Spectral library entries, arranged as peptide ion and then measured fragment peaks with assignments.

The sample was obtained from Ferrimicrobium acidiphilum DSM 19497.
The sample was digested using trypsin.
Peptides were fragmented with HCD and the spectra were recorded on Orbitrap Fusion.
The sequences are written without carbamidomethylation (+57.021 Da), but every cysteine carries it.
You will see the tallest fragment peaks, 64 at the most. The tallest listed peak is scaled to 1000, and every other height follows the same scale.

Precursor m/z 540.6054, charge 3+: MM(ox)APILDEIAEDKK
m/z 147.112 intensidad 56 <y(1)>
m/z 173.406 intensidad 66
m/z 183.148 intensidad 91 <internal PI-CO>
m/z 187.089 intensidad 76
m/z 191.084 intensidad 52 <internal M(ox)A-CO>
m/z 198.057 intensidad 333
m/z 211.143 intensidad 65 <internal PI>
m/z 215.084 intensidad 104 <b(2)-CH4SO>
m/z 219.079 intensidad 60 <internal M(ox)A>
m/z 229.117 intensidad 62 <internal LD>
m/z 244.127 intensidad 80 <internal DK>
m/z 245.075 intensidad 141 <internal DE>
m/z 262.055 intensidad 53
m/z 275.207 intensidad 319 <y(2)>
m/z 279.082 intensidad 327 <b(2)>
m/z 282.181 intensidad 71 <internal API>
m/z 324.226 intensidad 45 <internal PIL>
m/z 350.119 intensidad 222 <b(3)>
m/z 352.202 intensidad 67 <y(6)++>
m/z 358.159 intensidad 61 <internal LDE>
m/z 385.255 intensidad 96
m/z 390.234 intensidad 115 <y(3)>
m/z 407.717 intensidad 78 <y(7)-H2O++>
m/z 416.725 intensidad 51 <y(7)++>
m/z 429.201 intensidad 63 <internal DEIA>
m/z 439.253 intensidad 119 <internal PILD>
m/z 447.173 intensidad 56 <b(4)>
m/z 474.238 intensidad 83 <y(8)++>
m/z 510.287 intensidad 60
m/z 519.275 intensidad 313 <y(4)>
m/z 530.780 intensidad 77 <y(9)++>
m/z 532.317 intensidad 391
m/z 555.360 intensidad 98
m/z 560.257 intensidad 627 <b(5)>
m/z 568.301 intensidad 58 <internal PILDE>
m/z 572.303 intensidad 55 <y(5)-H2O>
m/z 587.322 intensidad 46 <y(10)++>
m/z 590.315 intensidad 1000 <y(5)>
m/z 626.398 intensidad 104
m/z 626.842 intensidad 58 <y(11)-H2O++>
m/z 635.848 intensidad 737 <y(11)++>
m/z 645.354 intensidad 47
m/z 662.356 intensidad 46 <y(12)-H2O++>
m/z 662.859 intensidad 67 <y(12)-NH3++>
m/z 671.368 intensidad 919 <y(12)++>
m/z 673.342 intensidad 239 <b(6)>
m/z 703.399 intensidad 433 <y(6)>
m/z 712.885 intensidad 108 <y(13)-CH4SO++>
m/z 724.360 intensidad 53
m/z 741.426 intensidad 201
m/z 744.886 intensidad 292 <y(13)++>
m/z 745.387 intensidad 296 <y(13)++ M+1>
m/z 788.367 intensidad 219 <b(7)>
m/z 814.428 intensidad 48 <y(7)-H2O>
m/z 832.442 intensidad 251 <y(7)>
m/z 840.494 intensidad 185
m/z 853.414 intensidad 72 <b(8)-CH4SO>
m/z 877.485 intensidad 47
m/z 917.412 intensidad 460 <b(8)>
m/z 947.469 intensidad 531 <y(8)>
m/z 996.483 intensidad 50
m/z 1060.555 intensidad 339 <y(9)>
m/z 1173.630 intensidad 67 <y(10)>
m/z 1270.686 intensidad 107 <y(11)>
ID confidence: strong
Other possibilities: M(ox)MAPILDEIAEDKK (very weak)

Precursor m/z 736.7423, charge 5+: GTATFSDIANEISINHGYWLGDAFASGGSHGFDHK
m/z 159.076 intensidad 97 <b(2)>
m/z 159.091 intensidad 152 <W immonium>
m/z 212.103 intensidad 147 <b(3)-H2O>
m/z 221.128 intensidad 81
m/z 244.093 intensidad 137 <internal NE>
m/z 284.172 intensidad 303 <y(2)>
m/z 331.161 intensidad 124 <b(4)>
m/z 460.219 intensidad 137 <b(5)-H2O>
m/z 471.215 intensidad 76 <y(9)++>
m/z 505.725 intensidad 84 <y(10)-H2O++>
m/z 514.731 intensidad 229 <y(10)++>
m/z 541.244 intensidad 110 <y(11)-H2O++>
m/z 550.250 intensidad 398 <y(11)++>
m/z 603.287 intensidad 79 <y(5)>
m/z 614.780 intensidad 75 <y(12)-H2O++>
m/z 623.784 intensidad 350 <y(12)++>
m/z 659.303 intensidad 256 <y(13)++>
m/z 662.281 intensidad 112 <b(7)-H2O>
m/z 680.290 intensidad 146 <b(7)>
m/z 716.817 intensidad 207 <y(14)++>
m/z 745.327 intensidad 1000 <y(15)++>
m/z 754.338 intensidad 107
m/z 775.363 intensidad 197 <b(8)-H2O>
m/z 791.695 intensidad 78 <y(22)+++>
m/z 792.035 intensidad 146 <y(22)+++ M+1>
m/z 793.373 intensidad 192 <b(8)>
m/z 801.870 intensidad 203 <y(16)++>
m/z 814.707 intensidad 106
m/z 815.042 intensidad 215
m/z 816.337 intensidad 83
m/z 820.710 intensidad 870 <y(23)+++>
m/z 846.400 intensidad 171 <b(9)-H2O>
m/z 852.398 intensidad 104
m/z 858.404 intensidad 551 <y(24)+++>
m/z 864.412 intensidad 97 <b(9)>
m/z 884.405 intensidad 78 <y(8)>
m/z 894.910 intensidad 98 <y(17)++>
m/z 895.411 intensidad 188 <y(17)++ M+1>
m/z 901.419 intensidad 175 <y(25)+++>
m/z 933.437 intensidad 84
m/z 937.435 intensidad 86 <b(18)-H2O++>
m/z 939.434 intensidad 324 <y(26)+++>
m/z 941.423 intensidad 176 <y(9)>
m/z 943.427 intensidad 107
m/z 946.446 intensidad 95 <b(18)++>
m/z 957.438 intensidad 132
m/z 963.111 intensidad 264 <y(27)+++>
m/z 971.469 intensidad 100
m/z 1004.951 intensidad 119 <y(19)++>
m/z 1028.461 intensidad 334 <y(10)>
m/z 1030.477 intensidad 138 <b(19)-H2O++>
m/z 1039.482 intensidad 215 <b(19)++>
m/z 1062.492 intensidad 97
m/z 1068.163 intensidad 116 <y(30)+++>
m/z 1068.493 intensidad 256 <y(30)+++ M+1>
m/z 1073.486 intensidad 101 <y(20)++>
m/z 1088.981 intensidad 97
m/z 1089.483 intensidad 209 <b(11)-H2O>
m/z 1099.496 intensidad 257 <y(11)>
m/z 1107.495 intensidad 191 <b(11)>
m/z 1143.521 intensidad 85
m/z 1206.481 intensidad 80
m/z 1214.562 intensidad 120
m/z 1230.557 intensidad 84 <y(23)++>
ID confidence: very strong

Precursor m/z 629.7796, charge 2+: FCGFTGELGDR
m/z 120.073 intensidad 19
m/z 120.080 intensidad 211 <F immonium>
m/z 129.278 intensidad 17
m/z 133.778 intensidad 17
m/z 136.075 intensidad 47
m/z 144.930 intensidad 18
m/z 165.102 intensidad 191
m/z 175.119 intensidad 52 <y(1)>
m/z 185.128 intensidad 22
m/z 194.286 intensidad 21
m/z 219.149 intensidad 29
m/z 274.120 intensidad 51
m/z 280.111 intensidad 66 <a(2)>
m/z 288.883 intensidad 25
m/z 291.080 intensidad 61
m/z 302.152 intensidad 28
m/z 308.107 intensidad 212 <b(2)>
m/z 344.714 intensidad 28
m/z 347.167 intensidad 56 <y(3)>
m/z 365.128 intensidad 126 <b(3)>
m/z 460.251 intensidad 40 <y(4)>
m/z 484.201 intensidad 56
m/z 487.250 intensidad 37
m/z 515.756 intensidad 27
m/z 532.242 intensidad 37
m/z 545.347 intensidad 24
m/z 547.235 intensidad 29 <y(10)-H2O++>
m/z 556.247 intensidad 115 <y(10)++>
m/z 574.872 intensidad 25
m/z 580.286 intensidad 31
m/z 612.261 intensidad 29
m/z 646.318 intensidad 197 <y(6)>
m/z 653.816 intensidad 104
m/z 658.416 intensidad 28
m/z 692.369 intensidad 51
m/z 701.387 intensidad 45
m/z 735.347 intensidad 203
m/z 747.365 intensidad 313 <y(7)>
m/z 773.454 intensidad 57
m/z 784.877 intensidad 45
m/z 785.372 intensidad 56
m/z 800.456 intensidad 68
m/z 801.332 intensidad 31
m/z 836.430 intensidad 81
m/z 858.415 intensidad 33
m/z 872.527 intensidad 36
m/z 894.434 intensidad 136 <y(8)>
m/z 933.435 intensidad 30 <y(9)-H2O>
m/z 948.405 intensidad 92
m/z 951.454 intensidad 1000 <y(9)>
m/z 987.561 intensidad 39
m/z 1030.516 intensidad 44
m/z 1046.515 intensidad 41
m/z 1061.544 intensidad 31
m/z 1074.579 intensidad 83
m/z 1111.480 intensidad 62 <y(10)>
m/z 1159.568 intensidad 31
ID confidence: very strong